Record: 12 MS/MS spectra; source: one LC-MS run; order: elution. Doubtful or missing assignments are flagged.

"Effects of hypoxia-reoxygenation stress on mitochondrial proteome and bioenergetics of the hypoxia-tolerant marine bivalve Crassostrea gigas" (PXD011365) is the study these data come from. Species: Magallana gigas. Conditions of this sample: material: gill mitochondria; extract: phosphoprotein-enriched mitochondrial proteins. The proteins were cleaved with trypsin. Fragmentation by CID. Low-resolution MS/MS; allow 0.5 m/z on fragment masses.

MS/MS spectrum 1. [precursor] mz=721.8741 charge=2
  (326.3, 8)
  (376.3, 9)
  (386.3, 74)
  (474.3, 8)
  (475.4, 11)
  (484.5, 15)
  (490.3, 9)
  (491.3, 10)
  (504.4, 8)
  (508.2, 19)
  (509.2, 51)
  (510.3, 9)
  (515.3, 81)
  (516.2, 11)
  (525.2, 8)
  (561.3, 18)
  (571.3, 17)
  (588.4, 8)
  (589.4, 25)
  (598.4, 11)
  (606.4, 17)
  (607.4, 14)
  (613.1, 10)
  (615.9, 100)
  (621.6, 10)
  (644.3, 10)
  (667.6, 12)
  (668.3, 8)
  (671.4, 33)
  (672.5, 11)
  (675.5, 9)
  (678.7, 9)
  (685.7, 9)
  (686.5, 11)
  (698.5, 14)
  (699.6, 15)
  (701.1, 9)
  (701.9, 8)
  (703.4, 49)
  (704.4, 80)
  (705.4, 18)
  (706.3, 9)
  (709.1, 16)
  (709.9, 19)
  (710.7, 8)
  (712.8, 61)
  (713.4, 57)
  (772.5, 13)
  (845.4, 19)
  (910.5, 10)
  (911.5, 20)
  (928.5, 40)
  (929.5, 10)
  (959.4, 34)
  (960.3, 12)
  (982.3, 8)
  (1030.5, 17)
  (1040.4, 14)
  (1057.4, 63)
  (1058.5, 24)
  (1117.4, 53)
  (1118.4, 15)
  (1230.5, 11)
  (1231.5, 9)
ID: IVISANC(pam)GVEPNR
Confidence in the match: 75%
Peaks accounted for: 386.3 is y3 +PNR, 515.3 is y4 +E, 671.4 is y6 +GV, 845.4 is y7 +C(pam), 959.4 is y8 +N, 1030.5 is y9 +A, 1117.4 is y10 +S, 1230.5 is y11 +I, 615.9 is y11^2, 326.3 is b3 +IVI, 598.4 is b6 +SAN, 772.5 is b7 +C(pam), 928.5 is b9 +GV, 1057.4 is b10 +E, 910.5 is b9-H2O, 911.5 is b9-NH3, 1040.4 is b10-NH3, 712.8 is precursor-H2O^2, 516.2 is y4 iso1, 672.5 is y6 iso1, 929.5 is b9 iso1, 960.3 is y8 iso1, 1058.5 is b10 iso1, 1118.4 is y10 iso1, 1231.5 is y11 iso1

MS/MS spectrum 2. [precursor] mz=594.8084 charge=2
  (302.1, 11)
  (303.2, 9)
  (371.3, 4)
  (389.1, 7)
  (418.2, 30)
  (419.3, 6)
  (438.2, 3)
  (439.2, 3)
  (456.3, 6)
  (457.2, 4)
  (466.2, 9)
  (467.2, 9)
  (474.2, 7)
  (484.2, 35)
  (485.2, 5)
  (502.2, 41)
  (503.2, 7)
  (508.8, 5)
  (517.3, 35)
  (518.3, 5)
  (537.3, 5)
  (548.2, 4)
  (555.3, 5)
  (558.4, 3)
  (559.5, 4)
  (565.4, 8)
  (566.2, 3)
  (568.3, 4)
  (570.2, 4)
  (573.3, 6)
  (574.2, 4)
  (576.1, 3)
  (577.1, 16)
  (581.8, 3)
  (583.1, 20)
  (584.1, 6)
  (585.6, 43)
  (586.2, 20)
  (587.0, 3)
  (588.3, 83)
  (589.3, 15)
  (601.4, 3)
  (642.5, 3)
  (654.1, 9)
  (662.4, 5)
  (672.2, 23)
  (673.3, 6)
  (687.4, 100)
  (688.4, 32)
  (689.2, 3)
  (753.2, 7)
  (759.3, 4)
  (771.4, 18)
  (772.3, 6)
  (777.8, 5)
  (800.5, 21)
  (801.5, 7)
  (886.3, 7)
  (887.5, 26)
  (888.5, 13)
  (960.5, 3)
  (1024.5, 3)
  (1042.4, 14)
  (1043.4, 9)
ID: N(deam)GESLVAVDGVK
Confidence in the match: 99%
Monoisotopic mass: 1187.6034 Da
Explained intensity: 80%
Peaks accounted for: 303.2 is y3 +GVK, 418.2 is y4 +D, 517.3 is y5 +V, 588.3 is y6 +A, 687.4 is y7 +V, 800.5 is y8 +L, 887.5 is y9 +S, 508.8 is y10^2 +E, 537.3 is y11^2 +G, 302.1 is b3 +N(deam)GE, 389.1 is b4 +S, 502.2 is b5 +L, 601.4 is b6 +V, 672.2 is b7 +A, 771.4 is b8 +V, 886.3 is b9 +D, 1042.4 is b11 +GV, 570.2 is y6-H2O, 484.2 is b5-H2O, 583.1 is b6-H2O, 1024.5 is b11-H2O, 474.2 is a5, 573.3 is a6, 585.6 is precursor-H2O^2, 419.3 is y4 iso1, 503.2 is b5 iso1, 518.3 is y5 iso1, 589.3 is y6 iso1, 673.3 is b7 iso1, 688.4 is y7 iso1, 772.3 is b8 iso1, 801.5 is y8 iso1, 888.5 is y9 iso1, 1043.4 is b11 iso1

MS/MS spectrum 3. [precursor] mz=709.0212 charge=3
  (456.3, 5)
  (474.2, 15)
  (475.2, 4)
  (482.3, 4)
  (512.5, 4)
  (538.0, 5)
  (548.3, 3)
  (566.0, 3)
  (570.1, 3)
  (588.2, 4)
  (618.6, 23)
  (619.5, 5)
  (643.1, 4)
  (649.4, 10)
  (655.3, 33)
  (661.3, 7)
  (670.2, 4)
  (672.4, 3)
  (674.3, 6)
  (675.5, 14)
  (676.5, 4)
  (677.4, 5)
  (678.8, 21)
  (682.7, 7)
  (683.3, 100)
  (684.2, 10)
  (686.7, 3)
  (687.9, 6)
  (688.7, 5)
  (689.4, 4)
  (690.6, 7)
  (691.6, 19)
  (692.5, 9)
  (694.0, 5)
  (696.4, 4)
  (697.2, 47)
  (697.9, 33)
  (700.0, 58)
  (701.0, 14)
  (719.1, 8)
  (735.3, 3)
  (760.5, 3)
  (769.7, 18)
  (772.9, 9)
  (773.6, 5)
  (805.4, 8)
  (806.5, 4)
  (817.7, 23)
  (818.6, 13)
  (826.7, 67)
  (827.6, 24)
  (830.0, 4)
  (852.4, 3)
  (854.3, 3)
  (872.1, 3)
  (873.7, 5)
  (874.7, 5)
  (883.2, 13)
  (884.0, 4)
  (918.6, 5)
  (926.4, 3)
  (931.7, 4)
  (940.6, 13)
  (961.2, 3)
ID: GSTDINTSNPN(deam)GLNALHLASK
Confidence in the match: 80%
Also possible: GSTDINTSNPNGLN(deam)ALHLASK (prob. 10%)
Peaks accounted for, taking the likeliest candidate: 618.6 is y12^2, 675.5 is y13^2 +N, 719.1 is y14^2 +S, 769.7 is y15^2 +T, 826.7 is y16^2 +N, 883.2 is y17^2 +I, 940.6 is y18^2 +D, 474.2 is b5, 588.2 is b6 +N, 689.4 is b7 +T, 475.2 is b5 iso1

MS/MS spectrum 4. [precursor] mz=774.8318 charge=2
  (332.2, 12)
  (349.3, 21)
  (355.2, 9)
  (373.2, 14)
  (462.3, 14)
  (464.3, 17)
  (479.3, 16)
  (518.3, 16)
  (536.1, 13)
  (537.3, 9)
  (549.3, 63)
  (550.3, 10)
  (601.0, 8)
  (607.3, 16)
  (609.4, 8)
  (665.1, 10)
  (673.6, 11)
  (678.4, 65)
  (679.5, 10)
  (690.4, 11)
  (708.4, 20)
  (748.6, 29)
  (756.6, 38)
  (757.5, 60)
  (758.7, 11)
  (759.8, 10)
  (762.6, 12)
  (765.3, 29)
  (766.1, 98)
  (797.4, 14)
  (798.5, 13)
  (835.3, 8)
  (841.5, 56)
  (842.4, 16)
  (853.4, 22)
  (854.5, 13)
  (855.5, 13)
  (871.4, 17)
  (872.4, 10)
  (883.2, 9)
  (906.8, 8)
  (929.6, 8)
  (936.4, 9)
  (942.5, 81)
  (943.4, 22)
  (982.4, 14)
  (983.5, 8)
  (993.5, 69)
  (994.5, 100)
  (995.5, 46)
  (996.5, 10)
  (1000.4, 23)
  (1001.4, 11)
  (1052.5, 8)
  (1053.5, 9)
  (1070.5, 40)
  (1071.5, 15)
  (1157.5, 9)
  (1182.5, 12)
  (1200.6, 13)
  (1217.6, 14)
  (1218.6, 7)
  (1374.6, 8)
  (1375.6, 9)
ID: SDEFQTYESLC(pam)R
Confidence in the match: 90%
Monoisotopic mass: 1547.6562 Da
Explained intensity: 55%
Peaks accounted for: 349.3 is y2 +C(pam)R, 462.3 is y3 +L, 549.3 is y4 +S, 678.4 is y5 +E, 841.5 is y6 +Y, 942.5 is y7 +T, 1070.5 is y8 +Q, 1217.6 is y9 +F, 609.4 is y9^2, 479.3 is b4, 607.3 is b5 +Q, 708.4 is b6 +T, 871.4 is b7 +Y, 1000.4 is b8 +E, 1200.6 is b10 +SL, 1374.6 is b11 +C(pam), 1052.5 is y8-H2O, 1053.5 is y8-NH3, 690.4 is b6-H2O, 853.4 is b7-H2O, 982.4 is b8-H2O, 1182.5 is b10-H2O, 332.2 is b3 or y2-NH3, 766.1 is precursor-H2O^2, 550.3 is y4 iso1, 679.5 is y5 iso1, 842.4 is y6 iso1, 854.5 is b7-H2O iso1, 872.4 is b7 iso1, 943.4 is y7 iso1, 1001.4 is b8 iso1, 1071.5 is y8 iso1, 1218.6 is y9 iso1

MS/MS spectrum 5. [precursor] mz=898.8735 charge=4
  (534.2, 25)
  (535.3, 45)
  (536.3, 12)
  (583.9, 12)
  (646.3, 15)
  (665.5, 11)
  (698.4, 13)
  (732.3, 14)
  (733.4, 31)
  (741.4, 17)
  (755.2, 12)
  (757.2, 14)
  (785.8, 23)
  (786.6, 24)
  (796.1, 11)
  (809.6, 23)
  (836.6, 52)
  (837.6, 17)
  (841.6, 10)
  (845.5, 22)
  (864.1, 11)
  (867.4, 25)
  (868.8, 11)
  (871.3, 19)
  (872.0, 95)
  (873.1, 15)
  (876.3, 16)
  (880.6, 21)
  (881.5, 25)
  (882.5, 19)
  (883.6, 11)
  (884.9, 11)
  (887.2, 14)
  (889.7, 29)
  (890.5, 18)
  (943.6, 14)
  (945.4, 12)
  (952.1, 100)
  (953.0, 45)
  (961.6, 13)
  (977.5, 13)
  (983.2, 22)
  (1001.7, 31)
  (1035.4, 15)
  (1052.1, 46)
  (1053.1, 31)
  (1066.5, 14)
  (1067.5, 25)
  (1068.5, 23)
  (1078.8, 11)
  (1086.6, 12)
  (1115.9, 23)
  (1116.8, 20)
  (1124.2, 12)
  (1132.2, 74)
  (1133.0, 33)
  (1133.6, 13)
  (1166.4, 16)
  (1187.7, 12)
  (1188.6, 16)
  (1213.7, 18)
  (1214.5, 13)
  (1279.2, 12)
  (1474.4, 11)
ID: FVYGHDGMQMYC(cam)TVC(cam)ATGMYDKESNPEC(cam)IK with an M+1 precursor
Confidence in the match: 80%
Also possible: FVYGHDGMQMYC(cam)TVC(cam)ATGMYDKESN(deam)PEC(cam)IK (prob. 5%)
Peaks accounted for, taking the likeliest candidate: 646.3 is y5, 836.6 is y14^2, 872.0 is y15^2 +A, 952.1 is y16^2 +C(cam), 1001.7 is y17^2 +V, 1052.1 is y18^2 +T, 1132.2 is y19^2 +C(cam), 755.2 is y19^3, 1213.7 is y20^2 +Y, 809.6 is y20^3, 1279.2 is y21^2 +M, 1035.4 is b9, 1166.4 is b10 +M, 583.9 is b10^2, 665.5 is b11^2 +Y, 796.1 is b13^2 +C(cam)T, 845.5 is b14^2 +V, 1086.6 is y9-H2O

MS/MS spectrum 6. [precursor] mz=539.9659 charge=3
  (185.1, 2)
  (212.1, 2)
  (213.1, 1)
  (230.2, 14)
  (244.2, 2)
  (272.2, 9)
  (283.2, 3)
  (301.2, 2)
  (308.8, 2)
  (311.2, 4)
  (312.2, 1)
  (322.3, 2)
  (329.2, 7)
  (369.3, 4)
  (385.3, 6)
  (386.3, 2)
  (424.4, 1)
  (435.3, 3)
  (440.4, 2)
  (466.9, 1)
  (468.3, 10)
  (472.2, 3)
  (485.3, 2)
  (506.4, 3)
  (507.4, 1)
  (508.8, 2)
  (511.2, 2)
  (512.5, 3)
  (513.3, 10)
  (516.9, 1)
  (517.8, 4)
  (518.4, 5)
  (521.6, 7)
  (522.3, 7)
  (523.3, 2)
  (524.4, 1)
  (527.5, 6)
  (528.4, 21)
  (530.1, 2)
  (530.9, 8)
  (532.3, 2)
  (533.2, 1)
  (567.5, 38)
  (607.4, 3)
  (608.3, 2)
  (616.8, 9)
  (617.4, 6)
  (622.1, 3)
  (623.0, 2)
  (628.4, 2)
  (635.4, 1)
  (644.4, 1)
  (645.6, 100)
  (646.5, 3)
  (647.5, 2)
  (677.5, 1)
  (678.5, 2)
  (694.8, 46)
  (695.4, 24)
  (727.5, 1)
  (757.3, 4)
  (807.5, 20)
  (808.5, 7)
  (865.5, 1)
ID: DNVGVVVFGN(deam)DKLIK
Confidence in the match: 60%
Peaks accounted for: 567.5 is y10^2, 645.6 is y12^2 +GV, 694.8 is y13^2 +V, 230.2 is b2 +DN, 329.2 is b3 +V, 311.2 is b3-H2O, 369.3 is b4-NH3, 468.3 is y8^2 or b5-NH3, 616.8 is y11^2 or y5

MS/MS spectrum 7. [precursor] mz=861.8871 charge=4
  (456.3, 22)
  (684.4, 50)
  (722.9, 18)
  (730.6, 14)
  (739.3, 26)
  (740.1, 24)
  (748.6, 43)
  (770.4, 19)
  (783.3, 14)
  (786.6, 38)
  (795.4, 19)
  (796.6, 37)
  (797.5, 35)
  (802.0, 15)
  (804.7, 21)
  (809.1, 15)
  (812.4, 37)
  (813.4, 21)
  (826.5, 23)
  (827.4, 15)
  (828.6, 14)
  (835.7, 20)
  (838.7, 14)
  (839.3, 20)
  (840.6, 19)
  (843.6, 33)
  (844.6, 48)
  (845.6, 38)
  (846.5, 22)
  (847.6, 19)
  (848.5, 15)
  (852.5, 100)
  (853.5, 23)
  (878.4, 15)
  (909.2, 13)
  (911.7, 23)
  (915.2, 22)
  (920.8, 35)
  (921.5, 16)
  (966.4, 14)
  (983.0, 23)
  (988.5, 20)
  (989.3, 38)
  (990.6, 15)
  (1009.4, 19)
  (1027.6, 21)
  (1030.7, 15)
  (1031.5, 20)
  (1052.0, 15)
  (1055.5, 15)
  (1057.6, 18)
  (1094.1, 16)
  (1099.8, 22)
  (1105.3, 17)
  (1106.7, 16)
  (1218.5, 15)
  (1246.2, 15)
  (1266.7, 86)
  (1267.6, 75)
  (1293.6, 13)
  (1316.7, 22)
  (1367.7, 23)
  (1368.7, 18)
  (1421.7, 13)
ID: AKDDTKIEGDGTNVDEEDQLDDEVQGFDFAK with an M+1 precursor
Confidence in the match: 90%
Monoisotopic mass: 3442.5172 Da
Explained intensity: 18%
Peaks accounted for: 684.4 is y6, 812.4 is y7 +Q, 911.7 is y8 +V, 722.9 is b14^2, 1316.7 is b24^2, 920.8 is b25^3 +Q, 989.3 is b27^3 +GF, 795.4 is y7-NH3, 1055.5 is b10-H2O, 878.4 is y15^2 or b24^3, 813.4 is y7 iso1

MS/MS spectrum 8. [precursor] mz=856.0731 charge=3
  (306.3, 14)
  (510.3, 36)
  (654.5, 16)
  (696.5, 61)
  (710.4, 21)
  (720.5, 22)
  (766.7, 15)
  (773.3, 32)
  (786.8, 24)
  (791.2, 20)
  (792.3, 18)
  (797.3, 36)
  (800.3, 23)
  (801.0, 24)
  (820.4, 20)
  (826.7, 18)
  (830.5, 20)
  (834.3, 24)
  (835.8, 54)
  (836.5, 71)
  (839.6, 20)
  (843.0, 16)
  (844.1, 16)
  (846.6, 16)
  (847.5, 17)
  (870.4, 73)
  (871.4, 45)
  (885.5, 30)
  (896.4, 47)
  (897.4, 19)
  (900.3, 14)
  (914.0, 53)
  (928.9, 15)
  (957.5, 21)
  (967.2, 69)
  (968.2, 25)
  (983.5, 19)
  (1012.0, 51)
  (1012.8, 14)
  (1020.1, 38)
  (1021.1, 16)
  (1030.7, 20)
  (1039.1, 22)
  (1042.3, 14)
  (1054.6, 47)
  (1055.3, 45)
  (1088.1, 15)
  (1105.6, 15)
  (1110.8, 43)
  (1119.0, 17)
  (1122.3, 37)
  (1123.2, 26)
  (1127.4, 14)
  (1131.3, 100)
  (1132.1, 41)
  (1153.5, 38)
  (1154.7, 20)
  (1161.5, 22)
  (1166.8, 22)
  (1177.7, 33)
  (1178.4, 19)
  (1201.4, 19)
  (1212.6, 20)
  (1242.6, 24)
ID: AYAPSGSYVAC(cam)GGLDNIC(cam)SIYSLK
Confidence in the match: 99%
Monoisotopic mass: 2565.1880 Da
Explained intensity: 41%
Specificity: one end was not made by the enzyme
Peaks accounted for: 510.3 is y4, 710.4 is y6 +SI, 870.4 is y7 +C(cam), 983.5 is y8 +I, 1212.6 is y10 +DN, 720.5 is y13^2 +GGL, 800.3 is y14^2 +C(cam), 835.8 is y15^2 +A, 885.5 is y16^2 +V, 967.2 is y17^2 +Y, 1039.1 is y19^2 +GS, 1131.3 is y21^2 +PS, 1166.8 is y22^2 +A, 797.3 is b8, 896.4 is b9 +V, 1127.4 is b11 +AC(cam), 928.9 is b18^2, 1110.8 is b21^2 +SIY, 1020.1 is b20-H2O^2, 871.4 is y7 iso1, 897.4 is b9 iso1

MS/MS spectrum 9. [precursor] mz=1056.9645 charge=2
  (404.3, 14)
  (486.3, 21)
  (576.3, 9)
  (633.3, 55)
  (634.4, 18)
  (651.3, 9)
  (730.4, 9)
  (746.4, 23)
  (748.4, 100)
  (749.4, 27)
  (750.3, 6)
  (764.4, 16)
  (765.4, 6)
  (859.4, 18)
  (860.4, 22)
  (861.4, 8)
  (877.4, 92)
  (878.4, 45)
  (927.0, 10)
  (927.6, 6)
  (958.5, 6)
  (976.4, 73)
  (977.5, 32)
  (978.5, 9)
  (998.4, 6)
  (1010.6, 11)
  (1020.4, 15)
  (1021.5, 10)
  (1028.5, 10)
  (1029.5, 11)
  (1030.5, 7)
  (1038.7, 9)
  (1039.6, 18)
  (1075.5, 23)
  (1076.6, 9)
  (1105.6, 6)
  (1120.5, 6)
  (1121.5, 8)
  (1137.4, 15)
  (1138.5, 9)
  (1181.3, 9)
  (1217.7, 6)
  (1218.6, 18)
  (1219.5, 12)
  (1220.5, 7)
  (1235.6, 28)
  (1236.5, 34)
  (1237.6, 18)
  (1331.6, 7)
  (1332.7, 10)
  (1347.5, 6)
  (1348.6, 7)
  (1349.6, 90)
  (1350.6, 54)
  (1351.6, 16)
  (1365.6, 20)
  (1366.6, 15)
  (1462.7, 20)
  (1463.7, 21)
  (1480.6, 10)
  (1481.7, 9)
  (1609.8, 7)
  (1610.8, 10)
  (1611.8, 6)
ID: EMGADFINC(cam)VVEN(deam)GGDLGSK
Confidence in the match: 99%
Monoisotopic mass: 2111.9140 Da
Explained intensity: 80%
Peaks accounted for: 404.3 is y4, 576.3 is y6 +GD, 633.3 is y7 +G, 748.4 is y8 +N(deam), 877.4 is y9 +E, 976.4 is y10 +V, 1075.5 is y11 +V, 1235.6 is y12 +C(cam), 1349.6 is y13 +N, 1609.8 is y15 +FI, 927.0 is y18^2 +GAD, 651.3 is b6, 764.4 is b7 +I, 1137.4 is b10 +NC(cam)V, 1236.5 is b11 +V, 1365.6 is b12 +E, 1480.6 is b13 +N(deam), 730.4 is y8-H2O, 859.4 is y9-H2O, 958.5 is y10-H2O, 1217.7 is y12-H2O, 1331.6 is y13-H2O, 1332.7 is y13-NH3, 486.3 is b5-H2O, 746.4 is b7-H2O, 1020.4 is b9-H2O, 1120.5 is b10-NH3, 1347.5 is b12-H2O, 1348.6 is b12-NH3, 860.4 is b8-H2O or y9-NH3, 1218.6 is b11-H2O or y12-NH3, 1462.7 is y14 or b13-H2O, 634.4 is y7 iso1, 749.4 is y8 iso1, 765.4 is b7 iso1, 977.5 is y10 iso1, 1076.6 is y11 iso1, 1138.5 is b10 iso1, 1237.6 is b11 iso1, 1350.6 is y13 iso1, 1366.6 is b12 iso1, 1481.7 is b13 iso1

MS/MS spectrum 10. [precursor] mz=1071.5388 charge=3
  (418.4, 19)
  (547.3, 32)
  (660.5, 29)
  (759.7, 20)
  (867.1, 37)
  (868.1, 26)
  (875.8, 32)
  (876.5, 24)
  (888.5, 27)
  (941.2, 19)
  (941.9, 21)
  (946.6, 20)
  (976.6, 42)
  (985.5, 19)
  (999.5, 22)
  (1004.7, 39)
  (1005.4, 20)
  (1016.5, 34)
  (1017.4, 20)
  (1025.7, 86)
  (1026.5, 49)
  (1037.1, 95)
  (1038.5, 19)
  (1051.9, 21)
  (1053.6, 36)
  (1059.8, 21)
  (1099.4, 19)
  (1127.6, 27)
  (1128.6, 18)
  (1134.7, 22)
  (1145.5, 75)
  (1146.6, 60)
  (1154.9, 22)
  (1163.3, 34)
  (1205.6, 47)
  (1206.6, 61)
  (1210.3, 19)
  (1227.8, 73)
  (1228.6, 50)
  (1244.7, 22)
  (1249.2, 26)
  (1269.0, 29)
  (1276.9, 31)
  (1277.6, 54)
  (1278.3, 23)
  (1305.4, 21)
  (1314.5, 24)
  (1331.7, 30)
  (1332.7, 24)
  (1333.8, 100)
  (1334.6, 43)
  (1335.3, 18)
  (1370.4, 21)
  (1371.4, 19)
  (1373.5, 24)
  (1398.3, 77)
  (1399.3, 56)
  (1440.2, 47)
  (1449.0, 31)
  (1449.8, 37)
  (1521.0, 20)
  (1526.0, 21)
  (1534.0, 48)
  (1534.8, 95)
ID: TDTVLPIH(cam)AEAPAFTEMSVEQEVLETGIK
Confidence in the match: 20%
Also possible: (cam)-TDTVLPIHAEAPAFTEMSVEQEVLETGIK (prob. 15%); TD(cam)TVLPIHAEAPAFTEMSVEQEVLETGIK (prob. 10%)
Peaks accounted for, taking the likeliest candidate: 418.4 is y4, 547.3 is y5 +E, 660.5 is y6 +L, 888.5 is y8 +EV, 1016.5 is y9 +Q, 1145.5 is y10 +E, 1244.7 is y11 +V, 1331.7 is y12 +S, 1004.7 is y18^2, 1005.4 is b9, 1134.7 is b10 +E, 1205.6 is b11 +A, 1373.5 is b13 +PA, 875.8 is b16^2 +FTE, 941.9 is b17^2 +M, 1099.4 is b20^2 +SVE, 1163.3 is b21^2 +Q, 1227.8 is b22^2 +E, 1277.6 is b23^2 +V, 1333.8 is b24^2 +L, 1398.3 is b25^2 +E, 1449.0 is b26^2 +T, 1534.0 is b28^2 +GI, 1127.6 is y10-H2O, 867.1 is b16-H2O^2, 1025.7 is b19-H2O^2, 999.5 is y9-NH3 or y27^3, 1017.4 is y9 iso1, 1128.6 is y10-H2O iso1, 1146.6 is y10 iso1, 1332.7 is y12 iso1

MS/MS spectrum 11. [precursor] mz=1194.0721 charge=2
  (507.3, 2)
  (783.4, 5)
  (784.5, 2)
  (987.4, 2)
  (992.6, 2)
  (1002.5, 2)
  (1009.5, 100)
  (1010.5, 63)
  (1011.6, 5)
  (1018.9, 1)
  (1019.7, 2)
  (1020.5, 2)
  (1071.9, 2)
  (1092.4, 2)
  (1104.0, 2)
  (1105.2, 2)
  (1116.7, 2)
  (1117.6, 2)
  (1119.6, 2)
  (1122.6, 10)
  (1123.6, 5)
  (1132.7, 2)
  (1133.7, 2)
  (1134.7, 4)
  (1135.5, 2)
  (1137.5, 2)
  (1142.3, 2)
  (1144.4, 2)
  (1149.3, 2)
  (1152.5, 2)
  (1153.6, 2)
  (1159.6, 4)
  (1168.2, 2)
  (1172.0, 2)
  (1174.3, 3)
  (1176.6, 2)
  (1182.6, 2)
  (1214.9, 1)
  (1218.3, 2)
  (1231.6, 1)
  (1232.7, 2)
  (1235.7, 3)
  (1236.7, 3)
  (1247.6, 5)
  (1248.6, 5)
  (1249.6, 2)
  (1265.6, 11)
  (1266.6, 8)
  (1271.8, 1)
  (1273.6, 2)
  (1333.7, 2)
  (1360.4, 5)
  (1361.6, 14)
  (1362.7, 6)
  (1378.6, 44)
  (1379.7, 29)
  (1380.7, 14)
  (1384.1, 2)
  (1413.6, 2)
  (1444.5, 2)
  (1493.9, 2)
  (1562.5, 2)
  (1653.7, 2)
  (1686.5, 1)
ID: unknown

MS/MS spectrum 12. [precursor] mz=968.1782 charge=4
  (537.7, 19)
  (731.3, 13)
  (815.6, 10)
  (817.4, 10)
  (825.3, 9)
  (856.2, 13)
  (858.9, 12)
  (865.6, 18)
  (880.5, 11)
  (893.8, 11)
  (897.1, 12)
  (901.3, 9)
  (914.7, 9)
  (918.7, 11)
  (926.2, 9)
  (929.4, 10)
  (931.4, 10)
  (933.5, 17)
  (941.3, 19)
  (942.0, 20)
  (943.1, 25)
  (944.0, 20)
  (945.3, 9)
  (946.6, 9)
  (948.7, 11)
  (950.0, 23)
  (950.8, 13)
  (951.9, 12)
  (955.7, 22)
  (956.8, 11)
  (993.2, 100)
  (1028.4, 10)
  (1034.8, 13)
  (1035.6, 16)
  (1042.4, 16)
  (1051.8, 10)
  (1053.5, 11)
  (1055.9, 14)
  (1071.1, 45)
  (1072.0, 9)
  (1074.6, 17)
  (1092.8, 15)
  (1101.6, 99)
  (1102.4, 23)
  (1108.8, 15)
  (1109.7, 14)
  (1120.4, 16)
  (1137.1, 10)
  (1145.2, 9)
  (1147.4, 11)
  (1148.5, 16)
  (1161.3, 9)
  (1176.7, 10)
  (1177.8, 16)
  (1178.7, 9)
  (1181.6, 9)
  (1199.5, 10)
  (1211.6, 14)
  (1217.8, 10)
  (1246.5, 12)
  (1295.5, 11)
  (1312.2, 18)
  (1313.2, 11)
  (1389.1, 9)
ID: IDDIYGDQNLVC(cam)TC(cam)PPMEMYYESPFVDELAQR with an M+1 precursor
Confidence in the match: 90%
Monoisotopic mass: 3867.6776 Da
Explained intensity: 18%
Peaks accounted for: 731.3 is y6, 1074.6 is y9 +PFV, 1101.6 is y18^2, 1181.6 is y19^2 +C(cam), 1312.2 is y21^2 +C(cam)T, 1147.4 is b10, 1246.5 is b11 +V, 931.4 is b16^2